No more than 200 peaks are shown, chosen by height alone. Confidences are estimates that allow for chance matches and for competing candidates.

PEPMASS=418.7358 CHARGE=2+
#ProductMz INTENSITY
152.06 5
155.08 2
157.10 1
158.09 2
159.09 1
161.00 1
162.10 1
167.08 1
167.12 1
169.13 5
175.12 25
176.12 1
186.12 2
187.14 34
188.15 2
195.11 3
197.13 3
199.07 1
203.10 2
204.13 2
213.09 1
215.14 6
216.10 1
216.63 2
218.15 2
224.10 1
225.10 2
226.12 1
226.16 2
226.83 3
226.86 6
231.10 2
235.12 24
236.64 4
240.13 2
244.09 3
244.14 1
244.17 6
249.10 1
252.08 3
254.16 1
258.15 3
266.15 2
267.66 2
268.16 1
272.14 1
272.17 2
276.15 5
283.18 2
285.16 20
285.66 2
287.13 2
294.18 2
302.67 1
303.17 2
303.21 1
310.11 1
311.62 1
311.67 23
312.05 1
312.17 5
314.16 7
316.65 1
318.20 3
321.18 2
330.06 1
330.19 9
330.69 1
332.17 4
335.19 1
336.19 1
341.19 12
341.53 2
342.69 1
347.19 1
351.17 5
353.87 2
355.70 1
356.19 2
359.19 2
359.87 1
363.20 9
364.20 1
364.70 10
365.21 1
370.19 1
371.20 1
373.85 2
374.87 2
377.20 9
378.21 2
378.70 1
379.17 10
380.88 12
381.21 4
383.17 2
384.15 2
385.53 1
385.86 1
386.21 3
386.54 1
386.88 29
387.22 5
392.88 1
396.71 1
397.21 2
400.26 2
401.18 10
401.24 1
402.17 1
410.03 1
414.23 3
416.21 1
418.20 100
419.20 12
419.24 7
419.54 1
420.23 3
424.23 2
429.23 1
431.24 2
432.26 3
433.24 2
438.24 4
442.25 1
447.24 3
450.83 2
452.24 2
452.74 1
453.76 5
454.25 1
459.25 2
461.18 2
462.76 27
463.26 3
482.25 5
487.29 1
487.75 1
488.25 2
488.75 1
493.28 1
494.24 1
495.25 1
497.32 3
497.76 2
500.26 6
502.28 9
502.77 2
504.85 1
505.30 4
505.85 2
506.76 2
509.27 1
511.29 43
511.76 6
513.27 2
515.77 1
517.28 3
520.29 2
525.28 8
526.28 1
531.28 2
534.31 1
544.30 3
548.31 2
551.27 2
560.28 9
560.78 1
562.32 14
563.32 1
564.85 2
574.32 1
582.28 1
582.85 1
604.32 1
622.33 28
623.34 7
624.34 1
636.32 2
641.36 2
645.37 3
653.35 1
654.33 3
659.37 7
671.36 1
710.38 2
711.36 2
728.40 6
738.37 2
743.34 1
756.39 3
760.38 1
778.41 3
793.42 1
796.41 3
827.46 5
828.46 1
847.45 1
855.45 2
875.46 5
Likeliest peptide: TLPSGHPK, 0.95
Mods: none
Theoretical neutral mass: 835.4552 Da
Precursor mass error: +2.2 ppm
Share of listed intensity explained: 16%
Backbone bonds with an ion: 4 of 7
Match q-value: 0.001
Observed mass: 835.457 Da
Fragment annotation:
187.14,a2
188.15,a2 isotope
197.13,b2-18
215.14,b2
226.16,y2-18
244.17,y2
294.18,b3-18
302.67,y6-18(2+)
311.67,y6(2+)
312.17,y6(2+) isotope
381.21,b4-18
420.23,y4-18
438.24,y4
525.28,y5
526.28,y5 isotope
604.32,y6-18
622.33,y6
623.34,y6 isotope
624.34,y6 2nd isotope

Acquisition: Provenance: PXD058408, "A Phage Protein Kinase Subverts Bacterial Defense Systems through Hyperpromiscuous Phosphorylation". Sample from Escherichia coli. Recorded for this sample: material: cells. The peptides result from digestion with trypsin. Note that fragmentation was by HCD.